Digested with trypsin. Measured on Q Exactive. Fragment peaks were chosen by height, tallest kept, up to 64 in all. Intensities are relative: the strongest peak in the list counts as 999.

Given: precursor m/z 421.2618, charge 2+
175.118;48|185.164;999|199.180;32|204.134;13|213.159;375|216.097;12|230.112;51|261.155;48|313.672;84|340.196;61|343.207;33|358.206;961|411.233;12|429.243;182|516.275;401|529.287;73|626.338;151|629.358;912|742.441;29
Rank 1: VIISAPGGK (99%)
Formula: C38H68N10O11
Bonds covered: 7 of 8
Measured neutral mass: 840.509 Da
Identified fragments:
| m/z | ion |
|---|---|
| 185.16 | a2 |
| 204.13 | y2 |
| 213.16 | b2 |
| 261.16 | y3 |
| 340.20 | y4-H2O |
| 358.21 | y4 |
| 429.24 | y5 |
| 516.28 | y6 |
| 629.36 | y7 |
| 742.44 | y8 |